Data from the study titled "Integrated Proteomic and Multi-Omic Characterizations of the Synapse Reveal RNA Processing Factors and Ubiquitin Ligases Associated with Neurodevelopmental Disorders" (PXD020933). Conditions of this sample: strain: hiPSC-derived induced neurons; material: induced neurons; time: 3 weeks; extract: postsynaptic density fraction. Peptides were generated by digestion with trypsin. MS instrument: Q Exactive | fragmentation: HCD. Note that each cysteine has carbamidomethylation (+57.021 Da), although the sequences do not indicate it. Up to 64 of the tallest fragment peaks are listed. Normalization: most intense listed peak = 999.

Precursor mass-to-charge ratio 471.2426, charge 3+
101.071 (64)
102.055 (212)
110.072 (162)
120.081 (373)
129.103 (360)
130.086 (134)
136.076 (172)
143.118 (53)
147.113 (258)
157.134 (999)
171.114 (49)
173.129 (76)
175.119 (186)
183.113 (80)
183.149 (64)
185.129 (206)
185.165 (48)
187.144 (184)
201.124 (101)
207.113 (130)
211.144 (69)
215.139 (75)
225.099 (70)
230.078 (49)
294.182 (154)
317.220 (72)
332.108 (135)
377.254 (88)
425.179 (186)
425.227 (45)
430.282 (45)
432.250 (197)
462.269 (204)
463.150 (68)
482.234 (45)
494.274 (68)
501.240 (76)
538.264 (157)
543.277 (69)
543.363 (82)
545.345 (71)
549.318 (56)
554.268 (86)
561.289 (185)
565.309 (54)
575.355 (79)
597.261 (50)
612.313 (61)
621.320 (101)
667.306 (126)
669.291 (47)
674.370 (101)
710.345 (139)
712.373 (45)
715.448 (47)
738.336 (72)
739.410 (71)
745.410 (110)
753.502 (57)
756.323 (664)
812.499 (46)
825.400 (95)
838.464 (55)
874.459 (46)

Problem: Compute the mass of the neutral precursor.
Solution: Using (m/z − 1.00728) × 3, the mass is 1410.706 Da.

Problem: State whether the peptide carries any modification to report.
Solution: Yes. Reportable: deamidation on N10.

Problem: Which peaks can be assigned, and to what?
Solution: 147.11: y1 +K, 317.22: y3 +GI, 432.25: y4 +N[Deamidated], 561.29: y5 +E, 674.37: y6 +L, 745.41: y7 +A, 874.46: y8 +E, 494.27: y9^2 +L, 225.10: b2 +HS, 425.18: b4 +EA, 538.26: b5 +L, 667.31: b6 +E, 738.34: b7 +A, 129.10: y1-H2O, 130.09: y1-NH3, 543.28: y5-H2O, 710.35: a7, 102.06: imm. E, 110.07: imm. H

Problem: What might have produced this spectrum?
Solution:
1) HSEALEALEN[Deamidated]GIK, 99%

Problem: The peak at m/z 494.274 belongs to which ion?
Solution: mz=494.274; ion=y9^2; description=the last 9 residues (LEALENGIK), charge 2+

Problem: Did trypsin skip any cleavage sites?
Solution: No, none.

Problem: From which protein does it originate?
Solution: FERM, ARHGEF and pleckstrin domain-containing protein 1 (FARP1, Q9Y4F1, Homo sapiens), residues 644 to 656.